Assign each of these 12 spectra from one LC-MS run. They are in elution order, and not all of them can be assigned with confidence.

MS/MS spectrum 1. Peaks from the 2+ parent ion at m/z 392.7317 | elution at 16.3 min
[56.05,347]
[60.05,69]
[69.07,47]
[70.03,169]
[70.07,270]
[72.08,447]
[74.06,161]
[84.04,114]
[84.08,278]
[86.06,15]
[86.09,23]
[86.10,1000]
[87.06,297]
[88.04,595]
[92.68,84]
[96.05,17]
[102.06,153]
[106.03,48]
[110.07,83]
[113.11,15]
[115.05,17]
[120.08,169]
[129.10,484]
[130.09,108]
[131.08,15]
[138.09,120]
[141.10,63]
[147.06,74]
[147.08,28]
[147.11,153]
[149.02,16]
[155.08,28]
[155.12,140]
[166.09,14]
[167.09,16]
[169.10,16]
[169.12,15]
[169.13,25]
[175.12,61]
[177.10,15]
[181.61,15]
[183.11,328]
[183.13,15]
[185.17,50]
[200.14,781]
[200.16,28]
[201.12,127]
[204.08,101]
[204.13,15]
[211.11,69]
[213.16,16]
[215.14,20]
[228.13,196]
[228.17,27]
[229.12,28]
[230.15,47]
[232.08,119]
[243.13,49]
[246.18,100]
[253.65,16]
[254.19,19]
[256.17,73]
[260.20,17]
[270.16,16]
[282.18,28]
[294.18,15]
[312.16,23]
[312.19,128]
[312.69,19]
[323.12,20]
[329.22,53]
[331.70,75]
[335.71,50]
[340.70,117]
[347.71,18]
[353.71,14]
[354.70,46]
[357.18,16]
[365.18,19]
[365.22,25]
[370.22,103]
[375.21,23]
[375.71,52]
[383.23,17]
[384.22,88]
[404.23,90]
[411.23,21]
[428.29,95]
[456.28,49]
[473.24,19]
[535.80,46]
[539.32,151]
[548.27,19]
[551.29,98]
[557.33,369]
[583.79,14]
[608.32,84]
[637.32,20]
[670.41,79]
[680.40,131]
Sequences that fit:
1. NLEALPK 0.25
Neutral mass: 783.449 Da
Peak assignments: P immonium at 70.07, E-18 immonium at 84.04, K-17 immonium at 84.08, L/I immonium at 86.10, a1 at 87.06, E immonium at 102.06, y1-18 at 129.10, y1-17 at 130.09, y1 at 147.11, a2 at 200.14, b2-17 at 211.11, b2 at 228.13, y5-18(2+) at 270.16, internal ALP at 282.18, y6(2+) at 335.71, b3 at 357.18, prec-17(2+) at 384.22, internal EALP at 411.23, y4 at 428.29, y5-18 at 539.32, y5 at 557.33, y6 at 670.41

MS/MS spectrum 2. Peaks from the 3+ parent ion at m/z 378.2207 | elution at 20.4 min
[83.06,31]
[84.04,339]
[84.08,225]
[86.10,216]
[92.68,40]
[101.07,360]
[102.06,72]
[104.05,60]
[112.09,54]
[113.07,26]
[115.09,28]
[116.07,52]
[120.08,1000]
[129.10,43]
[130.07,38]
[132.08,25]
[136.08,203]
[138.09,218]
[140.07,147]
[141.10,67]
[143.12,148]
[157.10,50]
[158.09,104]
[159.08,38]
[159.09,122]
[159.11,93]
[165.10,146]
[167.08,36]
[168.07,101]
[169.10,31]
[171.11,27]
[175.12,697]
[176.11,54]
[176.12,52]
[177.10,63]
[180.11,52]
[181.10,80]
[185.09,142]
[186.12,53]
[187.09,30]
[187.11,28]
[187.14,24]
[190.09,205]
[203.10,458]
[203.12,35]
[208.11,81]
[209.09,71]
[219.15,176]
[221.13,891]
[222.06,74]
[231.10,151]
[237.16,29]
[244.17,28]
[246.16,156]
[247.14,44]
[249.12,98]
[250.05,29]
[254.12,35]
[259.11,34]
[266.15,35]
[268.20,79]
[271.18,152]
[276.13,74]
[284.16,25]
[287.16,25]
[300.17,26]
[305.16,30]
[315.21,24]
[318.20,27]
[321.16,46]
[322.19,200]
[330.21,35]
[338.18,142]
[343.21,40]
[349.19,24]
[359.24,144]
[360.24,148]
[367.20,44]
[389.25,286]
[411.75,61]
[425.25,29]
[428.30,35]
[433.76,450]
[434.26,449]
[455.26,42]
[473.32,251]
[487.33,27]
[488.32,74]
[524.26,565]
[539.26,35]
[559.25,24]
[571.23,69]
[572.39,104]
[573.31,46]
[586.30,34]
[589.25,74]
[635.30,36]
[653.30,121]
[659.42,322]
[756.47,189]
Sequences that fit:
1. TFQPSVLK[Carbamidomethyl]R 0.90
Formula: C51H85N15O14
Matched intensity: 46%
Backbone bonds with an ion: 7 of 8
Neutral mass: 1131.640 Da
Order not shown by the fragments: T1-F2
Peak assignments: Q-17 immonium at 84.04, L/I immonium at 86.10, Q immonium at 101.07, R-17 immonium at 112.09, F immonium at 120.08, y1-17 at 158.09, y1 at 175.12, a2 at 221.13, y3(2+) at 237.16, b2 at 249.12, internal PSV-18 at 266.15, internal PSV at 284.16, y5(2+) at 330.21, y2-17 at 343.21, a3 at 349.19, y2 at 360.24, y7-18(2+) at 433.76, y7-17(2+) at 434.26, y3 at 473.32, y4 at 572.39, y5 at 659.42, y6 at 756.47

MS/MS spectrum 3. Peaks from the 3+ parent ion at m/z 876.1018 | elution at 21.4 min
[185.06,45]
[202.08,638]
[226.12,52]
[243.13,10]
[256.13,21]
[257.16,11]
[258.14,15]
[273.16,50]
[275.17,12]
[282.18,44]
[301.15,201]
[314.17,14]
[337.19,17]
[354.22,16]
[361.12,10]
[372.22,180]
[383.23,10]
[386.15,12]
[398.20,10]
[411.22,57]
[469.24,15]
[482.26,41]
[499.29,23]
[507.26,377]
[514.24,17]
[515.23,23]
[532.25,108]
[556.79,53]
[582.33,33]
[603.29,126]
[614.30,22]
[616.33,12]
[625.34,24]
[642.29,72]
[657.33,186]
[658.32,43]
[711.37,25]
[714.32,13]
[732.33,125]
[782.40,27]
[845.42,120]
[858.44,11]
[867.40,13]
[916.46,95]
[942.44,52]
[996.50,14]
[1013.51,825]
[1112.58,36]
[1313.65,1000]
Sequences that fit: unidentified
Neutral mass: 2625.284 Da

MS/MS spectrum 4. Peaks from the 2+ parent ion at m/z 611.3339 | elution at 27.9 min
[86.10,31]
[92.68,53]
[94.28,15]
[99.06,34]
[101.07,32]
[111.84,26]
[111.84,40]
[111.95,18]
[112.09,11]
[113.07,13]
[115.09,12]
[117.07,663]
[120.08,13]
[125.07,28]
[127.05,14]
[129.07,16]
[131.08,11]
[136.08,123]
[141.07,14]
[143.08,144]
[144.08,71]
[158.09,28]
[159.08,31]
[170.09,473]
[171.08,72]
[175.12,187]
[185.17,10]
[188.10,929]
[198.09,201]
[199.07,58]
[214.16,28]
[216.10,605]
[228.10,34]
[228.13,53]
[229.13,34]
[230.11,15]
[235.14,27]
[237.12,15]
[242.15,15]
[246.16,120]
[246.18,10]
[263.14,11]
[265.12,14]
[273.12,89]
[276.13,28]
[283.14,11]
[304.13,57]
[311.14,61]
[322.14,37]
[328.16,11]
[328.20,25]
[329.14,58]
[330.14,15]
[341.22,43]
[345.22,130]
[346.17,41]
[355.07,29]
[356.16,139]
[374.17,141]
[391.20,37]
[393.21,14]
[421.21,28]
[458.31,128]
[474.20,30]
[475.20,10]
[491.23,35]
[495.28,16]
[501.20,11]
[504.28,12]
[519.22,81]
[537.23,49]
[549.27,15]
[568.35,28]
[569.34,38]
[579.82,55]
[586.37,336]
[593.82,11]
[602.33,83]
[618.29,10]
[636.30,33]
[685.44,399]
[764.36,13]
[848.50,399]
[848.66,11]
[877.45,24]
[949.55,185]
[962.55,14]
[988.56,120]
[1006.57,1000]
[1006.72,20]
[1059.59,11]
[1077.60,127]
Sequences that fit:
1. [Carbamidomethyl]-SAGTYVQIVAR 0.85
Formula: C53H88N16O17
Matched intensity: 81%
Backbone bonds with an ion: 10 of 10
Neutral mass: 1220.653 Da
Order not shown by the fragments: none
Peak assignments: L/I immonium at 86.10, Q immonium at 101.07, R-17 immonium at 112.09, a1 at 117.07, internal AG at 129.07, internal GT-28 at 131.08, Y immonium at 136.08, internal GT-18 at 141.07, y1-17 at 158.09, internal GT at 159.08, y1 at 175.12, a2 at 188.10, b2-18 at 198.09, internal QI-28 at 214.16, b2 at 216.10, internal VQ at 228.13, y2-17 at 229.13, internal AGT at 230.11, internal YV-28 at 235.14, internal TY-28 at 237.12, internal QI at 242.15, y2 at 246.16, internal YV at 263.14, internal TY at 265.12, b3 at 273.12, internal GTY-18 at 304.13, internal GTY at 322.14, y3-17 at 328.20, internal VQI at 341.22, y3 at 345.22, a4 at 346.17, b4-18 at 356.16, b4 at 374.17, internal YVQ at 391.20, internal GTYV at 421.21, y4 at 458.31, internal YVQI at 504.28, b5-18 at 519.22, b5 at 537.23, y5-17 at 569.34, y5 at 586.37, prec-18(2+) at 602.33, b6-18 at 618.29, b6 at 636.30, y6 at 685.44, b7 at 764.36, y7 at 848.50, b8 at 877.45, y8 at 949.55, y9-18 at 988.56, y9 at 1006.57, y10-18 at 1059.59, y10 at 1077.60

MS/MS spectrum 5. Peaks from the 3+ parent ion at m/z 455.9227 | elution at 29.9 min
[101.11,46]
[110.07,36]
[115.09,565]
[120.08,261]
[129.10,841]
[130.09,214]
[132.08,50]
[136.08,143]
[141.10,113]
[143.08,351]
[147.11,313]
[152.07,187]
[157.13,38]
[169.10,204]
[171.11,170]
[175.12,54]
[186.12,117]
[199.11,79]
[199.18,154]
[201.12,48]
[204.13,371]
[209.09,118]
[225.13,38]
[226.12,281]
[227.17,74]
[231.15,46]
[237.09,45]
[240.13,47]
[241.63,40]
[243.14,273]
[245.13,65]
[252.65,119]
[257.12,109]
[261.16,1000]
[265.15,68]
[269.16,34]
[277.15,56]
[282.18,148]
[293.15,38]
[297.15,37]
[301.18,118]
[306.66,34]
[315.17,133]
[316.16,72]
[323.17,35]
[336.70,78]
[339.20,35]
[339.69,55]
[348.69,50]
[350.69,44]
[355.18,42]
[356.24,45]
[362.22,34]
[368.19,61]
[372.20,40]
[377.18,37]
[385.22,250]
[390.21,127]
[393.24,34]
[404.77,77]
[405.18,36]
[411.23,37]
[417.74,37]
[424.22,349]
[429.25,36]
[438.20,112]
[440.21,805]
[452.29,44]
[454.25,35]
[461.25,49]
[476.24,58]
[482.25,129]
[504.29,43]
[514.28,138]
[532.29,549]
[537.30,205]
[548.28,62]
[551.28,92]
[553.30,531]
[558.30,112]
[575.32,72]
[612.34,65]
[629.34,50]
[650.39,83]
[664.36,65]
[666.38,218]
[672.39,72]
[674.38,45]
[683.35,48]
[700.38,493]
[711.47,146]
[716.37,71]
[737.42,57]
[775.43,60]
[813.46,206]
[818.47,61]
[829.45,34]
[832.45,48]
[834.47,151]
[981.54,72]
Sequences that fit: none found
Neutral mass: 1364.746 Da

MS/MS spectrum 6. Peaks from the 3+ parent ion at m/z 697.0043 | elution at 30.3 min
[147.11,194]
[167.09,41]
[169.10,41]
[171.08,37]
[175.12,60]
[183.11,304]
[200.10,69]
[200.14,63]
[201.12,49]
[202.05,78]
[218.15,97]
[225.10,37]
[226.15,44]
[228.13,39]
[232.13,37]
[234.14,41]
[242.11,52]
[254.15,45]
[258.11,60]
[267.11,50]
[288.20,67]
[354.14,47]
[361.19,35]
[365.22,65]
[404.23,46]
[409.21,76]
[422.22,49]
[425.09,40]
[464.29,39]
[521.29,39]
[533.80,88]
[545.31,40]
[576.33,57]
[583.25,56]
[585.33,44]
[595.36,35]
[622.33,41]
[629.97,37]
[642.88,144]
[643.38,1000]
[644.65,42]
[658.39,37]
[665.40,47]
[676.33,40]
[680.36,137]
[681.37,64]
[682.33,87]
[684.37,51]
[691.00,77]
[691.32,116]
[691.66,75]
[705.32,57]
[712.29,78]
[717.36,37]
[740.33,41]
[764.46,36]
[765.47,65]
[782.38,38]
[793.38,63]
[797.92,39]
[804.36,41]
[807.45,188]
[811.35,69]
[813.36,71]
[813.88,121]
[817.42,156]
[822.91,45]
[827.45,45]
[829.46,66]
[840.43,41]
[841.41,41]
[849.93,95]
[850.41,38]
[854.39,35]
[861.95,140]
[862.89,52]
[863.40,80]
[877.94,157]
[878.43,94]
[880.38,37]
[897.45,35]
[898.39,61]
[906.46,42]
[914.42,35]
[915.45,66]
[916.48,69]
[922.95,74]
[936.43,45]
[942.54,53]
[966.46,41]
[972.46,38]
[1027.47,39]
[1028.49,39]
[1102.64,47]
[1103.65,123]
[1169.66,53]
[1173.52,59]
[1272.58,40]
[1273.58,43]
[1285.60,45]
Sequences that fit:
1. [Carbamidomethyl]-TTGEHEVSFQVHSEVFAK 0.60
2. TTGEH[Carbamidomethyl]EVSFQVHSEVFAK 0.10
Localization is not certain.
Neutral mass: 2087.991 Da
Peak assignments, taking the likeliest candidate: y1 at 147.11, y3(2+) at 183.11, y2-18 at 200.14, y2-17 at 201.12, y2 at 218.15, a2 at 232.13, b2-18 at 242.11, internal HSE at 354.14, y3 at 365.22, y7(2+) at 409.21, y4 at 464.29, b5 at 583.25, y6 at 680.36, prec-18(3+) at 691.00, prec-17(3+) at 691.32, b12(2+) at 705.32, b6 at 712.29, b13-17(2+) at 740.33, b14-18(2+) at 804.36, b7 at 811.35, b14(2+) at 813.36, y7 at 817.42, b15-17(2+) at 854.39, b15(2+) at 862.89, b15(2+)+i at 863.40, y15-18(2+) at 877.94, y15-17(2+) at 878.43, b8-18 at 880.38, b8 at 898.39, y16(2+) at 915.45, y8 at 916.48, b16(2+) at 936.43, b10 at 1173.52, b11 at 1272.58, b11+i at 1273.58

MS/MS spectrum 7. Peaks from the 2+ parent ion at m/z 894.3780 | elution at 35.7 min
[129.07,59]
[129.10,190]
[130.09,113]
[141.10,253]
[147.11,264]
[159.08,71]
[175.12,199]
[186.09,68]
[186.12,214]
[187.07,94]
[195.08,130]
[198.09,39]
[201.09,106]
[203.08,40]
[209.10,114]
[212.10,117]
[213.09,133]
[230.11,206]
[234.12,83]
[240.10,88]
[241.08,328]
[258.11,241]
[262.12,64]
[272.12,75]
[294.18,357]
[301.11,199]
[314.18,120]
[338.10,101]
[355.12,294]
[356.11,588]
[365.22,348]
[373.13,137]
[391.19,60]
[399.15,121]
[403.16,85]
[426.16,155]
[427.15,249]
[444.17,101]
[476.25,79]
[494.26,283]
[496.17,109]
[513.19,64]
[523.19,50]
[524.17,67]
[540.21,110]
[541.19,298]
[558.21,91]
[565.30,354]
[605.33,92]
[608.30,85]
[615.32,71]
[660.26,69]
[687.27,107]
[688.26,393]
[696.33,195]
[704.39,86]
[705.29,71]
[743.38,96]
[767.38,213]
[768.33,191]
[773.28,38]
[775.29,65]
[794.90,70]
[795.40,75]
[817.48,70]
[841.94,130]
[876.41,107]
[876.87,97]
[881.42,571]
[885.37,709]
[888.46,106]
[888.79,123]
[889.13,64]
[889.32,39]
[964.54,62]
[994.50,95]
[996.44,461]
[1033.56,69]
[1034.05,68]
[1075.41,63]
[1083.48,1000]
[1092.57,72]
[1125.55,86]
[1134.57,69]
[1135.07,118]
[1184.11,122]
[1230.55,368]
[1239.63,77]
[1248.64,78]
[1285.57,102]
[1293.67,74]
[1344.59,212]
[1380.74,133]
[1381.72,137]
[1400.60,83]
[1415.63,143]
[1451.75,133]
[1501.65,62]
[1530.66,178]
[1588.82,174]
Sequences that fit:
1. QEDANFSN[Deamidated]NAMAEAFK 0.95
Formula: C75H110N20O29S
Matched intensity: 66%
Backbone bonds with an ion: 14 of 15
Neutral mass: 1786.741 Da
Order not shown by the fragments: Q1-E2
Peak assignments: y1-18 at 129.10, y1-17 at 130.09, y1 at 147.11, internal DA-28 at 159.08, internal AN at 186.09, internal DA at 187.07, internal AE at 201.09, internal AM at 203.08, a2 at 230.11, internal NF-28 at 234.12, b2-18 at 240.10, b2-17 at 241.08, b2 at 258.11, internal NF at 262.12, internal AEA at 272.12, y2 at 294.18, internal DAN at 301.11, b3-18 at 355.12, b3-17 at 356.11, y3 at 365.22, b3 at 373.13, internal AMAE at 403.16, b4-18 at 426.16, b4-17 at 427.15, b4 at 444.17, y4-18 at 476.25, y4 at 494.26, b5-18 at 540.21, b5-17 at 541.19, b5 at 558.21, y5 at 565.30, b6-18 at 687.27, b6-17 at 688.26, y6 at 696.33, b6 at 705.29, y7 at 767.38, b7-17 at 775.29, y8 at 881.42, prec-18(2+) at 885.37, y9 at 996.44, b10-17 at 1075.41, y10 at 1083.48, y11 at 1230.55, y12 at 1344.59, y13 at 1415.63, y14 at 1530.66

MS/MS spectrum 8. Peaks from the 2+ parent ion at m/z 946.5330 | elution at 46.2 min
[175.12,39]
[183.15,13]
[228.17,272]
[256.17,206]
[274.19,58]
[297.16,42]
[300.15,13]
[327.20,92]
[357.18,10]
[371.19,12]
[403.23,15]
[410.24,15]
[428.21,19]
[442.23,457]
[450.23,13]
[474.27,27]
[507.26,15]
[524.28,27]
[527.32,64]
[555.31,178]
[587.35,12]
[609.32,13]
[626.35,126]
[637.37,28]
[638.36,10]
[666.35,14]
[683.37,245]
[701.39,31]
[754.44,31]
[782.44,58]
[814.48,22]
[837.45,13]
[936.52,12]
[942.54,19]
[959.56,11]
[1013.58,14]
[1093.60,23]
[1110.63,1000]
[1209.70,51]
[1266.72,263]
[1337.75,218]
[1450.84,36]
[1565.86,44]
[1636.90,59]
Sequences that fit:
1. [Carbamidomethyl]-VVADIAGVPAQINIAEVR 0.75
Neutral mass: 1891.051 Da
Peak assignments: y1 at 175.12, a2 at 228.17, b2 at 256.17, y2 at 274.19, internal PAQ at 297.16, internal ADI at 300.15, b3 at 327.20, internal DIAG at 357.18, internal ADIA at 371.19, y3 at 403.23, internal PAQI at 410.24, internal NIAE at 428.21, b4 at 442.23, y4 at 474.27, internal PAQIN at 524.28, b5 at 555.31, y5 at 587.35, b6 at 626.35, internal PAQINI at 637.37, b7 at 683.37, y6 at 701.39, a8 at 754.44, b8 at 782.44, y7 at 814.48, y8 at 942.54, y9 at 1013.58, y10-17 at 1093.60, y10 at 1110.63, y11 at 1209.70, y12 at 1266.72, y13 at 1337.75, y14 at 1450.84, y15 at 1565.86, y16 at 1636.90

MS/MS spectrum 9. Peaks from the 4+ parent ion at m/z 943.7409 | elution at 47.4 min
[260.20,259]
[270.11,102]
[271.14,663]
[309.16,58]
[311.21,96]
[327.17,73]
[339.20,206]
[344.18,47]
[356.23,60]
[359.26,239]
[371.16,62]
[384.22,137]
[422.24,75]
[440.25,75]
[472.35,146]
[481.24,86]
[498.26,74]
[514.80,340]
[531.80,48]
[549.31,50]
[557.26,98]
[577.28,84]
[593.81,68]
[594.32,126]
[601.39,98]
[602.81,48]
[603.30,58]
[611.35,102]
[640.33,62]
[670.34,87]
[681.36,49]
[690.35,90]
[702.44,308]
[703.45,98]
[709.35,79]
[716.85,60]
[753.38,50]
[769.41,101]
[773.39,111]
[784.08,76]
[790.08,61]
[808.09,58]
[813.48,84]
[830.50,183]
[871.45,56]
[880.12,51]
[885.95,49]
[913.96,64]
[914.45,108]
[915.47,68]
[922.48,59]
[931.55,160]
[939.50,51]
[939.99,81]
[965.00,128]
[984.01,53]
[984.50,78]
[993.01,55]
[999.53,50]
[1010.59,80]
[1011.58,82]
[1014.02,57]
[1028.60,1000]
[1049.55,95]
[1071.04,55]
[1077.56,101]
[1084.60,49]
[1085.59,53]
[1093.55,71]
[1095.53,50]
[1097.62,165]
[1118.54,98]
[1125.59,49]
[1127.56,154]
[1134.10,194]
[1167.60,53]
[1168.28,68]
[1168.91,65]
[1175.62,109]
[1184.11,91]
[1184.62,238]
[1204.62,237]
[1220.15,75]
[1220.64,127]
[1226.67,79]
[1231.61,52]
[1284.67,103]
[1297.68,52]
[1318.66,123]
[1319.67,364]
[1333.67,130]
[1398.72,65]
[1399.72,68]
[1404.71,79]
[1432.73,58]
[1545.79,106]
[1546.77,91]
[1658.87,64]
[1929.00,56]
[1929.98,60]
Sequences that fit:
1. GNVINLSLGFSHPVDHQLPAGITAEC[Carbamidomethyl]P[Oxidation]TQTEIVLK 0.30
Neutral mass: 3770.934 Da
Peak assignments: y2 at 260.20, b3 at 271.14, internal QLP at 339.20, internal TEI at 344.18, a4 at 356.23, y3 at 359.26, b4 at 384.22, internal PAGIT at 440.25, y4 at 472.35, b5-17 at 481.24, b5 at 498.26, internal PVDHQ at 577.28, y10-18(2+) at 593.81, b6-17 at 594.32, y5 at 601.39, y10(2+) at 602.81, b6 at 611.35, b7-17 at 681.36, internal PVDHQL at 690.35, y6 at 702.44, y13(2+) at 753.38, b23(3+) at 790.08, y7-17 at 813.48, y7 at 830.50, y17-17(2+) at 913.96, y17(2+) at 922.48, y8 at 931.55, b18(2+) at 965.00, b21(2+) at 1077.56, b22-17(2+) at 1125.59, b22(2+) at 1134.10, b23-18(2+) at 1175.62, b23(2+) at 1184.62, y10 at 1204.62, b24(2+) at 1220.15, b24(2+)+i at 1220.64, b25(2+) at 1284.67, b13-17 at 1319.67, y11 at 1333.67, y12 at 1404.71, b18 at 1929.00

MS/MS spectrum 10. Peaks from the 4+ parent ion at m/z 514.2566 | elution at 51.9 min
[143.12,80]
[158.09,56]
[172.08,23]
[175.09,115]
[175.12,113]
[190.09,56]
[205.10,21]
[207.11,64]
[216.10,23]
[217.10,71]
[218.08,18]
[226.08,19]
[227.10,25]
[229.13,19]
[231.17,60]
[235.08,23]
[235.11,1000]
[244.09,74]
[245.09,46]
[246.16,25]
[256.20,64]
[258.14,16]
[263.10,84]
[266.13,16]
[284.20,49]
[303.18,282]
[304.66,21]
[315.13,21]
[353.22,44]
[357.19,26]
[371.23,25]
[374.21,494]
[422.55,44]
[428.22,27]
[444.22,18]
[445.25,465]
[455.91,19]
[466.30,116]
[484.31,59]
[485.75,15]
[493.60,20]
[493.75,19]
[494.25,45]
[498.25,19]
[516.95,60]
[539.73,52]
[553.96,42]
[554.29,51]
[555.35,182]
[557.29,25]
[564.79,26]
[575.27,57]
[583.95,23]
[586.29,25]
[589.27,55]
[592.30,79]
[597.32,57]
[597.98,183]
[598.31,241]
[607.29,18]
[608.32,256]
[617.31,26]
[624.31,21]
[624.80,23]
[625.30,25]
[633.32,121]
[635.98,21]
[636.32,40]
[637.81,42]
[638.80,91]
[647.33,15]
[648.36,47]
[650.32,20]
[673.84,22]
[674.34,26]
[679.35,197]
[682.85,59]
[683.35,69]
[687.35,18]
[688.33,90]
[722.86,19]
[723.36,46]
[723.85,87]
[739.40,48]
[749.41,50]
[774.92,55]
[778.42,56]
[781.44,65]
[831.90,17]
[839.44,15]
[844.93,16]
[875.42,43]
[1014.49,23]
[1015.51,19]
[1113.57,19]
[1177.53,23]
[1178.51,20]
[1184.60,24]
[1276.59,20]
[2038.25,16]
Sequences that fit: unidentified
Neutral mass: 2052.997 Da

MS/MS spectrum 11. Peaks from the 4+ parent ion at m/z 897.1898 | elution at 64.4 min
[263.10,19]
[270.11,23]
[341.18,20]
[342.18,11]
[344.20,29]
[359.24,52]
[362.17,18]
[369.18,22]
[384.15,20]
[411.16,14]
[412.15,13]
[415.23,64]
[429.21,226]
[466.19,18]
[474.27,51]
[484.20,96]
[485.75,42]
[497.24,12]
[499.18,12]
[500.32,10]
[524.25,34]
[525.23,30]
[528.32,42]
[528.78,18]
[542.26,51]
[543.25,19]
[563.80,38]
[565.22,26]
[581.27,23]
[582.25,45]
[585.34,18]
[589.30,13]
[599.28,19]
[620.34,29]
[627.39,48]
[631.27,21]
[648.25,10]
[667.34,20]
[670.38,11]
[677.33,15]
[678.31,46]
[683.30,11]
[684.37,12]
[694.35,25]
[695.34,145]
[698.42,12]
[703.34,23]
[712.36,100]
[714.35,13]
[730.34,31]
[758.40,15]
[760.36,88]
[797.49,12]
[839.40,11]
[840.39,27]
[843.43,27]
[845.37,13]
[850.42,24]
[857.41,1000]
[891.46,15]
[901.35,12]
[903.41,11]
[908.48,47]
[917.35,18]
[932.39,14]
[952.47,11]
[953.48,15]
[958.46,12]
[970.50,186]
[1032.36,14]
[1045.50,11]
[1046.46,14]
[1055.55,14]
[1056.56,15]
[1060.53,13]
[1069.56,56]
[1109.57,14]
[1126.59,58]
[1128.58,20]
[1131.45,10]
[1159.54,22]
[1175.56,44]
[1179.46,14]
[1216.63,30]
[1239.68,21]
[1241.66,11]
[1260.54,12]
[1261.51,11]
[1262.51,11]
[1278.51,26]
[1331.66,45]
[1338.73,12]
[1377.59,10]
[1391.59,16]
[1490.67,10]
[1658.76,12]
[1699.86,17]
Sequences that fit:
1. EANNLGIPVFAIVDTN[Deamidated]SNPDGVDYVIPGNDDAIR 0.45
2. EANNLGIPVFAIVDTNSN[Deamidated]PDGVDYVIPGNDDAIR 0.40
Neutral mass: 3584.730 Da
Peak assignments, taking the likeliest candidate: internal PDG at 270.11, internal NNL at 342.18, internal PVF at 344.20, y3 at 359.24, internal PDGV at 369.18, internal NPDG at 384.15, b4-18 at 411.16, b4-17 at 412.15, internal PVFA at 415.23, y8(2+) at 429.21, y4 at 474.27, internal PDGVD at 484.20, y9(2+) at 485.75, internal PGNDD at 499.18, b5-18 at 524.25, b5-17 at 525.23, internal PVFAI at 528.32, b5 at 542.26, b6-17 at 582.25, y5 at 589.30, b6 at 599.28, internal PVFAIV at 627.39, a7 at 684.37, b7-18 at 694.35, b7-17 at 695.34, y6 at 703.34, b7 at 712.36, y7 at 760.36, y8-18 at 839.40, y8-17 at 840.39, y8 at 857.41, b9-17 at 891.46, b9 at 908.48, y9-17 at 953.48, y9 at 970.50, b10 at 1055.55, b10+i at 1056.56, y10 at 1069.56, b11-17 at 1109.57, b11 at 1126.59, b12 at 1239.68, b13 at 1338.73

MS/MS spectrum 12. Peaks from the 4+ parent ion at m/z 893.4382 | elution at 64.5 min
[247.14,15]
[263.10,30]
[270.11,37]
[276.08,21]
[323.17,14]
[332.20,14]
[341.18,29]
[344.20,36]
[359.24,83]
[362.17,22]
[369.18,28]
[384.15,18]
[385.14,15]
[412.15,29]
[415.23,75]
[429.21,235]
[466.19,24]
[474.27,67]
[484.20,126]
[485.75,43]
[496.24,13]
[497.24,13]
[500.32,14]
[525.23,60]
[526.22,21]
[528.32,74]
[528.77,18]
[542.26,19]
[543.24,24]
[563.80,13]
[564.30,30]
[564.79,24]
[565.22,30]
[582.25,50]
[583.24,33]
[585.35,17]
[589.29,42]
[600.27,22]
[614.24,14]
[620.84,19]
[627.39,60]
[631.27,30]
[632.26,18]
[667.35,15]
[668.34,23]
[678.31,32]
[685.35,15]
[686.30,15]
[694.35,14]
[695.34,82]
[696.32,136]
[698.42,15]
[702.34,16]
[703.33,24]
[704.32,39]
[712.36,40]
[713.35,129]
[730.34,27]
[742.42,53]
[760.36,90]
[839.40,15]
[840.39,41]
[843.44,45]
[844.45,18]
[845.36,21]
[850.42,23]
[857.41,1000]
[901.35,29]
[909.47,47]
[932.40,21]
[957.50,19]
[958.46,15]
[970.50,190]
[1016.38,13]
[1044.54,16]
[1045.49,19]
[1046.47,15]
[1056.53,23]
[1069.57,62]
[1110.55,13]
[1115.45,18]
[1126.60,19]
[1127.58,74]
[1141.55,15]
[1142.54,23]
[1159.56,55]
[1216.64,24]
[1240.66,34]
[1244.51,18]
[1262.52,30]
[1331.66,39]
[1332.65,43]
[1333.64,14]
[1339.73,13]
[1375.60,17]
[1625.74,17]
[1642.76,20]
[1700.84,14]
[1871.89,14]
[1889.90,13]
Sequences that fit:
1. EAN[Deamidated]NLGIPVFAIVDTNSDPDGVDFVIPGNDDAIR 0.65
2. EANN[Deamidated]LGIPVFAIVDTNSDPDGVDFVIPGNDDAIR 0.30
Localization is not certain.
Neutral mass: 3569.724 Da
Peak assignments, taking the likeliest candidate: internal VF at 247.14, internal DF at 263.10, internal PDG at 270.11, internal FAI at 332.20, internal PVF at 344.20, y3 at 359.24, internal VDF at 362.17, internal PDGV at 369.18, internal PGND at 384.15, internal DPDG at 385.14, b4-18 at 412.15, internal PVFA at 415.23, y8(2+) at 429.21, y4 at 474.27, internal PDGVD at 484.20, y9(2+) at 485.75, b5-18 at 525.23, b5-17 at 526.22, internal PVFAI at 528.32, b5 at 543.24, b6-18 at 582.25, b6-17 at 583.24, y5 at 589.29, b6 at 600.27, internal PVFAIV at 627.39, internal PDGVDF at 631.27, a7 at 685.35, y6-17 at 686.30, b7-18 at 695.34, b7-17 at 696.32, y6 at 703.33, b7 at 713.35, y7 at 760.36, y8-18 at 839.40, y8-17 at 840.39, y16(2+) at 850.42, y8 at 857.41, b9 at 909.47, y9 at 970.50, b10 at 1056.53, y10 at 1069.57, b11-17 at 1110.55, b11 at 1127.58, y11 at 1216.64, b12 at 1240.66, y12 at 1331.66, y12+i at 1332.65, b13 at 1339.73, b18 at 1871.89

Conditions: Experimental condition: method: data-dependent acquisition. Peptides were produced with trypsin as the protease. The method of fragmentation was HCD.